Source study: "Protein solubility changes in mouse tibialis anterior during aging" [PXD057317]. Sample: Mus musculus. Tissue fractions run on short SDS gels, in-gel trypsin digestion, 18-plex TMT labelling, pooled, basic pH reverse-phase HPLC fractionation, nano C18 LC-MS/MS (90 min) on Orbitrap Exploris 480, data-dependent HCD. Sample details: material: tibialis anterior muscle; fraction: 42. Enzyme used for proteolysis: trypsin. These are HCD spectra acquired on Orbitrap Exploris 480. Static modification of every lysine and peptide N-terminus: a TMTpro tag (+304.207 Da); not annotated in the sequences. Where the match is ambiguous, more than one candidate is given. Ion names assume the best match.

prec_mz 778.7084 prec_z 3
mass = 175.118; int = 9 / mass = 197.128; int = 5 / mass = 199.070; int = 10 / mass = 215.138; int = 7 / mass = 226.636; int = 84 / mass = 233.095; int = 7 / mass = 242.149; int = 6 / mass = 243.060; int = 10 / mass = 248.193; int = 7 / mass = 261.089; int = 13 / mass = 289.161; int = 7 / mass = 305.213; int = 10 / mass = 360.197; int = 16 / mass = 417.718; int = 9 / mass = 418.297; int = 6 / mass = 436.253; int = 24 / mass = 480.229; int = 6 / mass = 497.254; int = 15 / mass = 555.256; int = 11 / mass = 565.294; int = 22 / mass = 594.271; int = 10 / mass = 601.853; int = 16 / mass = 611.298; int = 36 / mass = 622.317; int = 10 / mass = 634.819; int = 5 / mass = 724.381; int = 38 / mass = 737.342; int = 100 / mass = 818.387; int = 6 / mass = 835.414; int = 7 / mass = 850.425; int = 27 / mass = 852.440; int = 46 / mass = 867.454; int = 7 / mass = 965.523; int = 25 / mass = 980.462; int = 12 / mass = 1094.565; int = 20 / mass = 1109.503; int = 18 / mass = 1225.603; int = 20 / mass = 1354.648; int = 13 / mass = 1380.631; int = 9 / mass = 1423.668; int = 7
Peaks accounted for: 175.118 -> y1 | 242.149 -> int IQ | 289.161 -> y2 | 305.213 -> tag ion | 360.197 -> y3 | 436.253 -> b1 | 480.229 -> y4-NH3 | 497.254 -> y4 | 565.294 -> b2 | 594.271 -> y5-NH3 | 611.298 -> y5 | 622.317 -> b3 | 724.381 -> y6 | 737.342 -> b4 | 835.414 -> y7-NH3 | 850.425 -> b5 | 852.440 -> y7 | 965.523 -> y8 | 1094.565 -> y9
Putative peptide: MEGDLNEM(+15.99)EIQLNHANR, 99%
Chemical formula: C89[13C]7H157N27[15N]2O34S2
Precursor error: -1.3 ppm
Share of listed intensity explained: 60%
Backbone bonds with an ion: 14 of 16
Observed mass: 2333.103 Da